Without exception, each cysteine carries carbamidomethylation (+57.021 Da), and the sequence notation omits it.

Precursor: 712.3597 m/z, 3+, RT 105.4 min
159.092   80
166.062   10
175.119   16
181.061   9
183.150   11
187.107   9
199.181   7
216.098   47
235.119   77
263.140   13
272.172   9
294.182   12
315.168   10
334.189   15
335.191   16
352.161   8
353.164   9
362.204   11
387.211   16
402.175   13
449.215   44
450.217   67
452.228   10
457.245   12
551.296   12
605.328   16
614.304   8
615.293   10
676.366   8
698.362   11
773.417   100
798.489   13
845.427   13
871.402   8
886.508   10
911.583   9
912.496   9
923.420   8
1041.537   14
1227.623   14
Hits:
1. SQWLTDASVNFLPATAASQK	0.90
Elemental formula: C95H147N25O31
Explained intensity: 40%
Backbone bonds with an ion: 7 of 19
From protein: VMP25 (101737921, H9JAP2)
Protein's organism: Bombyx mori
Precursor neutral mass: 2134.057 Da
Order taken from the database: S1-Q2, L4-F11, T15-A17, S18-K20
Labelled peaks: 773.417 y8, 159.092 imm. W, 216.098 b2, 387.211 y8²⁺, 605.328 y6, 402.175 b3, 362.204 y3, 315.168 int. ATAA, 886.508 y9, 676.366 y7, 871.402 b8-H2O

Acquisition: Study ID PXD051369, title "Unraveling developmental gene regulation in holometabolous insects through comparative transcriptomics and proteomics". Origin (species): Bombyx mori. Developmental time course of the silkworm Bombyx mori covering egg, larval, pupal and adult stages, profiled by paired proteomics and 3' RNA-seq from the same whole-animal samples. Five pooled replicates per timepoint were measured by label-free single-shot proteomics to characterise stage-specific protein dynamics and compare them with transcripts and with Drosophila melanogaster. enzyme=trypsin. Recorded with HCD fragmentation (instrument: Orbitrap Exploris 480).